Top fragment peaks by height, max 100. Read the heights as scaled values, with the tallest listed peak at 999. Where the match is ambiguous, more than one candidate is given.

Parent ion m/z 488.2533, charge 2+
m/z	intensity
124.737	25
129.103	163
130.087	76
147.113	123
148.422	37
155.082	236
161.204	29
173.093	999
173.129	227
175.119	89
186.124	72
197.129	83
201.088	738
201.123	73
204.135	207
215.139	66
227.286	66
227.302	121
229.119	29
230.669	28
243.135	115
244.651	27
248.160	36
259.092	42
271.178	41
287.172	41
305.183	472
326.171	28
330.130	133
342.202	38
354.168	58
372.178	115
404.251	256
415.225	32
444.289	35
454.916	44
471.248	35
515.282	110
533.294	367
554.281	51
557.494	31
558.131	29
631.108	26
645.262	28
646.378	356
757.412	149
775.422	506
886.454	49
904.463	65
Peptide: AEEIEVTGK [very high, 99%]
Modifications: none
Formula: C41H70N10O17
Calculated mass: 974.4920 Da
Error: +0.0 ppm
Bonds covered: 8 of 8
Order not fixed by the main ion series: none
Labelled peaks: 173.093 (a_2) | 201.088 (b_2) | 775.422 (y_7) | 305.183 (y_3) | 533.294 (y_5) | 646.378 (y_6) | 404.251 (y_4) | 173.129 (int. VT-28) | 204.135 (y_2) | 129.103 (y_1-18) | 757.412 (y_7-18) | 330.130 (b_3) | 147.113 (y_1) | 372.178 (int. EEI) | 243.135 (int. EI) | 515.282 (y_5-18) | 130.087 (y_1-17) | 201.123 (int. VT) | 186.124 (y_2-18) | 215.139 (int. EI-28) | 904.463 (y_8) | 354.168 (int. EEI-18) | 886.454 (y_8-18) | 259.092 (int. EE) | 287.172 (y_3-18) | 342.202 (int. IEV) | 471.248 (int. EIEV) | 229.119 (int. EV)

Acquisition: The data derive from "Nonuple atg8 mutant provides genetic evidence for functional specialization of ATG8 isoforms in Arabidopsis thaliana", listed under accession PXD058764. Species sampled: Arabidopsis thaliana. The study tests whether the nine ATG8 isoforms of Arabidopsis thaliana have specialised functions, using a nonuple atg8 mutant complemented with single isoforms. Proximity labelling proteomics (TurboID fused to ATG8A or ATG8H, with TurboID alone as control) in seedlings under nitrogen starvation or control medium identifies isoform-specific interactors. Conditions of this sample: strain: Col-0; material: seedlings, 7-day-old; extract: streptavidin pull-down of biotinylated proteins, on-bead trypsin digest. The protein sample was treated with trypsin for digestion. Instrument: Orbitrap Exploris 480; fragmentation: HCD.